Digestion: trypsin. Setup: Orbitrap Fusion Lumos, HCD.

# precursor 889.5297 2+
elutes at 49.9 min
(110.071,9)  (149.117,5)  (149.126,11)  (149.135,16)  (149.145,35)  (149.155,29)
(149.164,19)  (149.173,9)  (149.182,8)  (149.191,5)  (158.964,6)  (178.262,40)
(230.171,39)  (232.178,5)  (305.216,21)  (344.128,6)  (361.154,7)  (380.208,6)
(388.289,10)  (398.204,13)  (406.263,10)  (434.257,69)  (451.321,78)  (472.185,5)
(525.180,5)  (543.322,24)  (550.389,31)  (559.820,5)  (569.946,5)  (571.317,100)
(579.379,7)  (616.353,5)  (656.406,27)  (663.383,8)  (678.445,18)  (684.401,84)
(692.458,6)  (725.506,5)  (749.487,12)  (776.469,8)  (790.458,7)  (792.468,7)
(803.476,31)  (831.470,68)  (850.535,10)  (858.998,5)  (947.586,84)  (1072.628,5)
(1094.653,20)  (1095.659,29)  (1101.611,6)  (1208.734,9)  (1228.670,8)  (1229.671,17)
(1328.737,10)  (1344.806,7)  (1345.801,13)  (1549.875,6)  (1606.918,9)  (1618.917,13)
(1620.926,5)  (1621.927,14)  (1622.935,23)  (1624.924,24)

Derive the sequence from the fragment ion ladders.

Precursor at m/z 889.5297 and 2+, hence neutral mass 1777.045 Da.

In the y series, reading runs from the C-terminus and begins at water plus a proton (19.018):
y1 451.321: +432.303 = K(+304.21)
y2 550.389: +99.068 = V
y3 678.445: +128.056 = Q
y4 749.487: +71.042 = A
y5 850.535: +101.048 = T
y6 947.586: +97.051 = P
y7 1094.653: +147.067 = F
y9 1344.806: +250.153 = possibly H + L/I
MH+ exceeds the last y ion by 433.25, corresponding to E with the terminal +304.21

Reading from the N-terminal end, the b series starts at a proton (1.007):
b1 434.257: +433.250 = E with the terminal +304.21
b2 571.317: +137.060 = H
b3 684.401: +113.084 = L/I
b4 831.470: +147.069 = F
b(n) 1228.670: +397.200 = unidentified residues
What is left from the last b ion to MH+ less water: 531.37 = possibly K(+304.21) + V

The matched peptide is (+304.21)-EHLFPTAQVK(+304.21), calculated mass 1777.038 Da. The masses do not tell L from I, so that choice is not read from the ladders.

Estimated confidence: firm
Interpreted peaks: 110.071 immonium H; 305.216 intact tag; 398.204 internal PTAQ; 406.263 a1; 434.257 b1; 451.321 y1; 543.322 a2; 550.389 y2; 571.317 b2; 656.406 a3; 678.445 y3; 684.401 b3; 749.487 y4; 803.476 a4; 831.470 b4; 850.535 y5; 947.586 y6; 1094.653 y7; 1228.670 b8; 1344.806 y9